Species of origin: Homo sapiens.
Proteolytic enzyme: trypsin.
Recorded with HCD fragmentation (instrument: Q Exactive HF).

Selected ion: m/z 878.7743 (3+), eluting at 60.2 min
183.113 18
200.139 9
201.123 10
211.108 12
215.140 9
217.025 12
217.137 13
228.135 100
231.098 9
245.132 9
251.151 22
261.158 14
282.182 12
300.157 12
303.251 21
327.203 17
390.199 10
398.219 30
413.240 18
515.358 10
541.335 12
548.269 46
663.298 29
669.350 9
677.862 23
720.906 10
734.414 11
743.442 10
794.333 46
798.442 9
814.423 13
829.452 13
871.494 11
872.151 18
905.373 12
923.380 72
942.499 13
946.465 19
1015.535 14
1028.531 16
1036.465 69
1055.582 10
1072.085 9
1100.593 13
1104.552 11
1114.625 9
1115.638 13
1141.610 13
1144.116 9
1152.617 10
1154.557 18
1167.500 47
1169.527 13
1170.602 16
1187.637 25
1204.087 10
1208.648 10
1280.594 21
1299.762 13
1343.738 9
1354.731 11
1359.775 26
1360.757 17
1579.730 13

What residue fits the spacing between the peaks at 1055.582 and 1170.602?
The residue mass of aspartate (D) is 115.027, which matches the gap of 115.020.

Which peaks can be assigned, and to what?
261.158 = y(2); 390.199 = y(3); 548.269 = y(5); 663.298 = y(6); 794.333 = y(7); 923.380 = y(8); 1036.465 = y(9); 1167.500 = y(10); 1280.594 = y(11); 1579.730 = y(13); 1154.557 = y(19)^2; 1204.087 = y(20)^2; 228.135 = b(2); 327.203 = b(3); 942.499 = b(8); 1055.582 = b(9); 1170.602 = b(10); 1354.731 = b(11); 677.862 = b(11)^2; 734.414 = b(12)^2; 905.373 = y(8)-H2O; 211.108 = b(2)-NH3; 669.350 = b(11)-NH3^2; 200.139 = a(2); 183.113 = internal VT-H2O; 201.123 = internal VT; 217.137 = internal LM-CO; 231.098 = internal TE; 245.132 = internal LM; 300.157 = internal DK[+56.0262]; 413.240 = internal IDK[+56.0262]; 541.335 = internal KIDK[+56.0262]

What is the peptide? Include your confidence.
LNVTEQEKIDK[+56.0262]LMIEMDGTENK (probable)

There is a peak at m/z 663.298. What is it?
The annotation at m/z 663.298 is y(6), which stands for the last 6 residues (DGTENK), charge 1+.

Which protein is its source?
Alpha-enolase (ENO1, P06733), residues 82 to 103.